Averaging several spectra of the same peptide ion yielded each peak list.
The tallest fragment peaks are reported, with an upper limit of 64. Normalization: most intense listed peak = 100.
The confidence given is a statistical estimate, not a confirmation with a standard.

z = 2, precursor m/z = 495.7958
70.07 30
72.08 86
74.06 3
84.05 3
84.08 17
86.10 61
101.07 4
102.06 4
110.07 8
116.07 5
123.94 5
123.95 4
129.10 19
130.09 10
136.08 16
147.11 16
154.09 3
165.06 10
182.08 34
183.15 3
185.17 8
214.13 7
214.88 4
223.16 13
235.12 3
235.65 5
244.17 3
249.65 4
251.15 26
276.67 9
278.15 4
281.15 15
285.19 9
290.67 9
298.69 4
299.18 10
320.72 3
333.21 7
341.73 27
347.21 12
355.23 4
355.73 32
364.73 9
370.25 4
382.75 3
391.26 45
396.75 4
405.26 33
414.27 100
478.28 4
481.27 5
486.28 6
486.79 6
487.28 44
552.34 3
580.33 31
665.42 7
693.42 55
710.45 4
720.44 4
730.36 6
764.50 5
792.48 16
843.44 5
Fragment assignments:
- Imm-V, 72.08
- Imm-L/I, 86.10
- Imm-Y, 136.08
- y1, 182.08
- b4++, 249.65
- y2, 281.15
- b5-NH3++, 290.67
- b5++, 299.18
- b6-NH3++, 347.21
- b6++, 355.73
- b7-NH3++, 396.75
- b7++, 405.26
- b4-NH3, 481.27
- p-H2O++, 486.79
- p-NH3++, 487.28
- b5-NH3, 580.33
- b6-NH3, 693.42
- b6, 710.45
- y6, 720.44
- b7-NH3, 792.48
Potential peptides:
  NRRAVLVY - very high
Modifications: none; Chemical formula: C44H75N15O11; Monoisotopic mass: 989.5770 Da; Order taken from the database: N1-R2, R3-A4

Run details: This one is from Escherichia coli. Fragmentation mode: HCD.